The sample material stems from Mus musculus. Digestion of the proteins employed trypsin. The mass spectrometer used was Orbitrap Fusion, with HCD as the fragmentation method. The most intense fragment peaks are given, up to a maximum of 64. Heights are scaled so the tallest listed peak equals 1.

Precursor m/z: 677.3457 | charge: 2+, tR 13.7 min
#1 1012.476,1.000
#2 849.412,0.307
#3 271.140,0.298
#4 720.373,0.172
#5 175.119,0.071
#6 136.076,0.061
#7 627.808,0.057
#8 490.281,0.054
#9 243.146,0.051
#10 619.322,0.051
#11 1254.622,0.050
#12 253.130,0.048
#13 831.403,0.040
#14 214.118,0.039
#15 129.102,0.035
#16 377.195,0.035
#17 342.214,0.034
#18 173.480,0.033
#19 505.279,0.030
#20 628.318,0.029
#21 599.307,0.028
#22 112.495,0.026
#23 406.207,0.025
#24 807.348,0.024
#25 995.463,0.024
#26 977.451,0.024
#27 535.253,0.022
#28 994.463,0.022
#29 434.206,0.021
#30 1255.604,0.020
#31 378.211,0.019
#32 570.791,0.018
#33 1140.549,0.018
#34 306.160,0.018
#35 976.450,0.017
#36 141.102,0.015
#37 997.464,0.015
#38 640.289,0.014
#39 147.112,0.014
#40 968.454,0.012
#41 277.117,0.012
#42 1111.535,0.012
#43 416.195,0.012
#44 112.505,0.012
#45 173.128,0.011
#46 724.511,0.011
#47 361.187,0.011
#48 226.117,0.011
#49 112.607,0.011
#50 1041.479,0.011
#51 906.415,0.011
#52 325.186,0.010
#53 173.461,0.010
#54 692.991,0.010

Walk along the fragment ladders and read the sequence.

The precursor appears at m/z 677.3457 with charge 2+; its neutral mass is 1352.677 Da.

With water plus a proton (19.018) as the starting point, the y ladder from the C-terminus reads:
y1 175.119: +156.101 = R
y2 306.160: +131.041 = M
y3 377.195: +71.035 = A
y4 490.281: +113.086 = L/I
y5 619.322: +129.041 = E
y6 720.373: +101.051 = T
y7 849.412: +129.039 = E
y8 1012.476: +163.064 = Y
y 1254.622: +242.146 = possibly E + L/I, or K + N
How far from the last y ion to MH+? 99.06 = V

b series | from N-terminus | start H+ (1.007):
b 342.214: +341.207 = a stretch of undetermined residues
b 505.279: +163.065 = Y

What the steps support is V[gap 242.146]YETELAMR; they leave the rest open. L = Leu or Ile.

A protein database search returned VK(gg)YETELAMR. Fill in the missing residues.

The gap of 242.146 is K(gg), calculated 242.138.
The whole peptide comes to 1352.676 Da, against 1352.677 measured.

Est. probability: 0.99
Peak assignments: 136.076: immonium Y | 175.119: y1 | 306.160: y2 | 325.186: b2-NH3 | 342.214: b2 | 377.195: y3 | 378.211: int(K(gg)Y-CO) | 406.207: int(K(gg)Y) | 490.281: y4 | 505.279: b3 | 535.253: int(K(gg)YE) | 619.322: y5 | 627.808: y9++ | 720.373: y6 | 831.403: y7-H2O | 849.412: y7 | 994.463: y8-H2O | 995.463: y8-H2O M+1 | 1012.476: y8 | 1254.622: y9